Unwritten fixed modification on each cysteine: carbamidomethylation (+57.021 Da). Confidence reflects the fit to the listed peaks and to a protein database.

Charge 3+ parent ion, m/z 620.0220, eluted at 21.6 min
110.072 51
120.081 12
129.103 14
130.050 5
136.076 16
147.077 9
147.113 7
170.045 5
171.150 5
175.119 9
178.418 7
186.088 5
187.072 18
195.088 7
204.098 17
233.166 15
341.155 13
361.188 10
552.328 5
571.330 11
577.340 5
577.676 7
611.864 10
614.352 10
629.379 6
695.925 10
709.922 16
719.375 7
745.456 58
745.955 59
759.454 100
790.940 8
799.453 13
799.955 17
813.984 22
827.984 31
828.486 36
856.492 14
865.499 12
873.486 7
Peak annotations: 147.077 -> y1 +Q; 204.098 -> y2 +G; 341.155 -> y3 +H; 799.453 -> b7; 611.864 -> b11^2; 709.922 -> b13^2 +PV; 759.454 -> b14^2 +V; 827.984 -> b15^2 +H; 856.492 -> b16^2 +G; 130.050 -> y1-NH3; 186.088 -> y2-H2O; 187.072 -> y2-NH3; 790.940 -> y15-NH3^2; 233.166 -> a2; 614.352 -> precursor-NH3^3; 195.088 -> internal HG; 110.072 -> imm. H; 120.081 -> imm. F; 828.486 -> b15^2+i
Plausible peptides:
* IFPRPTSGPLRPVVHGQ, 0.90
Formula: C85H136N26O21
Mass error: +3.7 ppm
Observed mass: 1857.044 Da
Termini: one end was not made by the enzyme

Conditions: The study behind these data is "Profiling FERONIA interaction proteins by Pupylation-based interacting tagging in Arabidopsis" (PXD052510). The sample was sourced from Arabidopsis thaliana. Sample details: strain: Col-0; extract: anti-FLAG immunoprecipitation of pupylated proteins. The digestion used trypsin. Mass spectrometer Orbitrap Fusion Lumos, fragmentation HCD.